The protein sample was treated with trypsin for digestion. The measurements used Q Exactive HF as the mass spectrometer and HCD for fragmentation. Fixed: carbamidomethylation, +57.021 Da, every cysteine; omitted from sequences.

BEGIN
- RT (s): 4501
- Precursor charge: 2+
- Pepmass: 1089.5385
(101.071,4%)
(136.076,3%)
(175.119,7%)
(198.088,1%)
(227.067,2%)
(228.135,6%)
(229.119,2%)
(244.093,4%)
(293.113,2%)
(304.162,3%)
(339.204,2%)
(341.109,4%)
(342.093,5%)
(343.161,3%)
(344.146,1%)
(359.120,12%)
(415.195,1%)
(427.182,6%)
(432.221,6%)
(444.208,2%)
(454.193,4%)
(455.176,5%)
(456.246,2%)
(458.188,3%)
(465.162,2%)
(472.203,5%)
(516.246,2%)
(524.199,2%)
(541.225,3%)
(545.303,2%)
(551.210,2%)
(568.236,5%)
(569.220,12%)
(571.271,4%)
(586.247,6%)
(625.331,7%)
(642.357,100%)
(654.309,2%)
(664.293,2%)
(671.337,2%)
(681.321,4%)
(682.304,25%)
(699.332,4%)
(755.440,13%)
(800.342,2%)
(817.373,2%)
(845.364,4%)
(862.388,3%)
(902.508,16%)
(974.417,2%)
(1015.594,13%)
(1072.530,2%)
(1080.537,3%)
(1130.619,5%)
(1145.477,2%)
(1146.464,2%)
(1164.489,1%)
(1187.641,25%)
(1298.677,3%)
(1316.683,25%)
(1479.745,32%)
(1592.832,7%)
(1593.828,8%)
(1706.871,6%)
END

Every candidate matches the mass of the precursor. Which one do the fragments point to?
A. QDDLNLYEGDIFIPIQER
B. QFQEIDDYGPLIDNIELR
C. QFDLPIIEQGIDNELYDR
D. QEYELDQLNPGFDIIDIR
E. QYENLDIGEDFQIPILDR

Answer: A
Matched b and y ions per candidate: 20 for A, 1 for B, 1 for C, 1 for D and 1 for E.

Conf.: 0.99
Fragment assignments: {"a1": 101.071, "immonium Y": 136.076, "y1": 175.119, "b2-NH3": 227.067, "internal LN": 228.135, "internal DL": 229.119, "b2": 244.093, "internal YE": 293.113, "y2": 304.162, "internal PIQ": 339.204, "b3-H2O": 341.109, "b3-NH3": 342.093, "internal DLN": 343.161, "internal DDL": 344.146, "b3": 359.120, "y3-NH3": 415.195, "y3": 432.221, "a4": 444.208, "b4-H2O": 454.193, "b4-NH3": 455.176, "internal DLNL": 456.246, "internal DDLN": 458.188, "internal YEGD": 465.162, "b4": 472.203, "y4": 545.303, "b5-H2O": 568.236, "b5-NH3": 569.220, "b5": 586.247, "y5-NH3": 625.331, "y5": 642.357, "a6": 671.337, "b6-H2O": 681.321, "b6-NH3": 682.304, "b6": 699.332, "y6": 755.440, "b7-NH3": 845.364, "b7": 862.388, "y7": 902.508, "b8-NH3": 974.417, "y8": 1015.594, "precursor-H2O^2": 1080.537, "y9": 1130.619, "b10-H2O": 1145.477, "b10-NH3": 1146.464, "y10": 1187.641, "y11-H2O": 1298.677, "y11": 1316.683, "y12": 1479.745, "y13": 1592.832, "y13 iso1": 1593.828, "y14": 1706.871}